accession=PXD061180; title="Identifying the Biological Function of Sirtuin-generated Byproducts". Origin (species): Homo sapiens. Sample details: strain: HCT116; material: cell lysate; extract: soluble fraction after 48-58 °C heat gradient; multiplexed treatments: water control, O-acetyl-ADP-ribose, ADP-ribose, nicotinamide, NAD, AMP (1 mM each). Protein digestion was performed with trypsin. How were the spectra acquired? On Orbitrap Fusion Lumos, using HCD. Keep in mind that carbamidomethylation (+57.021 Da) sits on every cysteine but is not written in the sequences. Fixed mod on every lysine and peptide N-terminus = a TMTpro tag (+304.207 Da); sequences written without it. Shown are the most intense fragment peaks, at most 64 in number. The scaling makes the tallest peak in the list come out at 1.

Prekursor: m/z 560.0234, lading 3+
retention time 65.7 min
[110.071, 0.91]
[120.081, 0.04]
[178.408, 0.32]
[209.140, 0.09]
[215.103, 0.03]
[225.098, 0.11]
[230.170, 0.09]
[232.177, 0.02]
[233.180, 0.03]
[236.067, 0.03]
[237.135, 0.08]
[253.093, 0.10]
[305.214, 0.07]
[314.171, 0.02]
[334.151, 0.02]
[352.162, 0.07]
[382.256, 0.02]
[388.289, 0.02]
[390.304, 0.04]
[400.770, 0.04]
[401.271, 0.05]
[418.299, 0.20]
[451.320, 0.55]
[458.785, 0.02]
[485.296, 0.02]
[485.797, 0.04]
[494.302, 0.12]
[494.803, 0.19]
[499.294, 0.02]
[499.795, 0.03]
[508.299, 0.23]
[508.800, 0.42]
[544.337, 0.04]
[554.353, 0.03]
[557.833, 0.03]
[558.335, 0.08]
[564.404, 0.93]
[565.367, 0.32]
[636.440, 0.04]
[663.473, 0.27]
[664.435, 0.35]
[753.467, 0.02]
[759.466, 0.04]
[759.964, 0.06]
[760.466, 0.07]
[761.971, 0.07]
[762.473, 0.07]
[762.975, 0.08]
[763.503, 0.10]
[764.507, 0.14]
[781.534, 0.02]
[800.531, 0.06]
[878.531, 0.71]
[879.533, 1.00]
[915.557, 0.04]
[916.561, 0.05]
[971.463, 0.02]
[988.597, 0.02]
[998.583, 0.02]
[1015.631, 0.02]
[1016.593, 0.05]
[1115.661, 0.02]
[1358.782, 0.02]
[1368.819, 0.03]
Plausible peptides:
1. LFVVDHVIK [0.99]
Modifications: only the fixed ones | Molecular formula: C68[13C]14H134N14[15N]4O18 | Share of listed intensity explained: 62% | Bonds covered: 8 of 8 | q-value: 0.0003 | Precursor neutral mass: 1677.048 Da | Residues the ladder does not order: none
Assigned peaks: 110.071 H immonium; 120.081 F immonium; 209.140 internal HV-CO; 215.103 internal VD; 225.098 internal DH-CO; 237.135 internal HV; 253.093 internal DH; 305.214 intact tag; 314.171 internal VVD; 352.162 internal VDH; 390.304 a1; 400.770 y4²⁺; 418.299 b1; 451.320 y1; 499.294 b6-H2O²⁺; 508.299 b6²⁺; 554.353 precursor-NH3³⁺; 557.833 b7²⁺; 564.404 y2; 565.367 b2; 636.440 a3; 663.473 y3; 664.435 b3; 763.503 b4; 800.531 y4; 878.531 b5; 915.557 y5